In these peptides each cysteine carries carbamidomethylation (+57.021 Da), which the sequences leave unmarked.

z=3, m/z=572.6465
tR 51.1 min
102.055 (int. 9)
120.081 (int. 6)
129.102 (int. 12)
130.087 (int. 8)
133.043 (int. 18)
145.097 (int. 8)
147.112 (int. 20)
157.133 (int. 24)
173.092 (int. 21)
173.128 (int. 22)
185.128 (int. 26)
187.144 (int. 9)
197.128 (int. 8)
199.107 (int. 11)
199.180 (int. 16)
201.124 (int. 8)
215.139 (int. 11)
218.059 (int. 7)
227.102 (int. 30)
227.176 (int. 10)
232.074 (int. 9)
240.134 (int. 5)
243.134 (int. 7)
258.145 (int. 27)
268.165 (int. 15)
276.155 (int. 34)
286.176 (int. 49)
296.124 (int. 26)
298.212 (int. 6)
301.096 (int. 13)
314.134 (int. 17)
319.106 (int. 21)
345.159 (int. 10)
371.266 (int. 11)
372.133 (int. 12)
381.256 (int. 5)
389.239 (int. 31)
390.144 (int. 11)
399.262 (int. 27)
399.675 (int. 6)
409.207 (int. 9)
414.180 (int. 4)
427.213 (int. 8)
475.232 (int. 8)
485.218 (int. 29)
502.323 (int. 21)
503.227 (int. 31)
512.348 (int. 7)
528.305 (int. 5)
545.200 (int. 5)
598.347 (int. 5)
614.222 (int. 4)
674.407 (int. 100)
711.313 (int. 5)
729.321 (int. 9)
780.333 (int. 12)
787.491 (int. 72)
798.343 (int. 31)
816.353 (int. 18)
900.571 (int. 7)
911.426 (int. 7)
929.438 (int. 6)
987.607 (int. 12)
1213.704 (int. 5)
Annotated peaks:
147.112	y_1
276.155	y_2
389.239	y_3
502.323	y_4
674.407	y_6
787.491	y_7
900.571	y_8
987.607	y_9
1213.704	y_11
185.128	b_2
345.159	b_3
503.227	b_5
729.321	b_7
816.353	b_8
929.438	b_9
129.102	y_1-H2O
130.087	y_1-NH3
258.145	y_2-H2O
598.347	y_11-H2O 2+
485.218	b_5-H2O
711.313	b_7-H2O
798.343	b_8-H2O
911.426	b_9-H2O
157.133	a_2
475.232	a_5
145.097	int TA-CO
173.092	int TA
173.128	int SI-CO
187.144	int IT-CO
197.128	int IT-H2O
199.107	int TP
199.180	int II-CO
201.124	int SI
215.139	int IT
218.059	int CG
227.102	int PE
227.176	int II
232.074	int AC
243.134	int IE
268.165	int ITA-H2O
286.176	int ITA
296.124	int PES-H2O
298.212	int ALI
301.096	int CGT-H2O
314.134	int PES
319.106	int CGT
390.144	int ACGT
399.262	int IITA
102.055	immonium E
133.043	immonium C(cam)
Candidate peptides:
1) IACGTPESIITALIEK, confident
Formula: C75H130N18O25S; Theoretical neutral mass: 1714.9175 Da; Neutral mass: 1714.918 Da; Specificity: one end was not made by the enzyme

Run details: The enzyme used for digestion was trypsin. Measured on Q Exactive HF (HCD).